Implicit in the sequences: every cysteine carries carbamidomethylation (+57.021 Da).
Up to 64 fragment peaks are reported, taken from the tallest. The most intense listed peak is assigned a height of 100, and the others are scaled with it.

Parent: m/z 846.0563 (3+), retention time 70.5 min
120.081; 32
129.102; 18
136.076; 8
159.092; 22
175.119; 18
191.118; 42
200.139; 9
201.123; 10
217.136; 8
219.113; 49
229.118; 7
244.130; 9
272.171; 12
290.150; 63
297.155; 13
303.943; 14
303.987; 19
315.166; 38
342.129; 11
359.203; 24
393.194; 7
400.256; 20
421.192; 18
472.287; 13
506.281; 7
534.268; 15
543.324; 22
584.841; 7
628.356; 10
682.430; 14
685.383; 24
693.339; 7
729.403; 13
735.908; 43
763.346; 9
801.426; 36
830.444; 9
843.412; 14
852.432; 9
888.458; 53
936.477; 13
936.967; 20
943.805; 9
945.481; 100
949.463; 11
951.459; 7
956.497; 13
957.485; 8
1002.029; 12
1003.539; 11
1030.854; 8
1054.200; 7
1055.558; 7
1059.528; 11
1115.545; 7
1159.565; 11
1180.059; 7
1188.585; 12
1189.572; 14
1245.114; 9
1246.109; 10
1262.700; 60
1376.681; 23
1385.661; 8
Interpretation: GAFCDLVWSDPEDVDTWAISPR
Confidence: near certain, 99%
Modifications: only the fixed ones
Molecular formula: C113H162N28O37S
Matched intensity: 27%
From protein: Serine/threonine-protein phosphatase 6 catalytic subunit (PPP6C, O00743)
Order not shown by the fragments: G1-V7, W8-D10, P11-E12, D13-V14
Identified fragments:
imm(F)	120.08
imm(W)	159.09
y1+	175.12
y2+	272.17
internal-DPE	342.13
y3+	359.20
y4+	472.29
y5+	543.32
y12++	693.34
y6+	729.40
b7+	763.35
y7+	830.44
y8+	945.48
y10+	1159.57
y12+	1385.66

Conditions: Material from Homo sapiens was analysed. The proteins were cleaved with trypsin. Spectra were recorded on Q Exactive HF using HCD fragmentation.